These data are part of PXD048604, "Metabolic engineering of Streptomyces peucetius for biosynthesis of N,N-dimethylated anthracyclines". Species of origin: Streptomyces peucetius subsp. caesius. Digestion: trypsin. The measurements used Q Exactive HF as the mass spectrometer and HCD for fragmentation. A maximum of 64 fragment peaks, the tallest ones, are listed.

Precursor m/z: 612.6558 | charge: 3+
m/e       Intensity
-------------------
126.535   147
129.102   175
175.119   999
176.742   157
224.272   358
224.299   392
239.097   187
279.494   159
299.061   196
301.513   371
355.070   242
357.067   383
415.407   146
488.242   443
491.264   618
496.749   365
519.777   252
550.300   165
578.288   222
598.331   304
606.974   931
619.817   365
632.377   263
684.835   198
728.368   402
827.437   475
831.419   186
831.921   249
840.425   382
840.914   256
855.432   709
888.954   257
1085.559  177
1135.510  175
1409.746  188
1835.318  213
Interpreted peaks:
175.119  y1+
606.974  p-NH3+++
855.432  b9+
491.264  y8++
827.437  y7-NH3+
488.242  y4+
728.368  y6-NH3+
840.425  y16++
496.749  b10++
619.817  y11++
598.331  b6+
831.921  y16-NH3++
831.419  b16++
Assignment: RAAAVEAGEHVTRPSER
Certainty: 90%
Modified residues: none | Molecular formula: C75H126N28O26 | Calculated monoisotopic mass: 1834.9398 Da | Mass error: +3.1 ppm | Backbone bonds with an ion: 6 of 16 | Source protein: uroporphyrinogen-III C-methyltransferase (OGH68_20800, A0ABY6I9I9) | Location: 528-544 | Protein's organism: Streptomyces peucetius | Neutral mass: 1834.946 Da | Residues the ladder does not order: A2-E6, A7-E9, V11-R13, P14-E16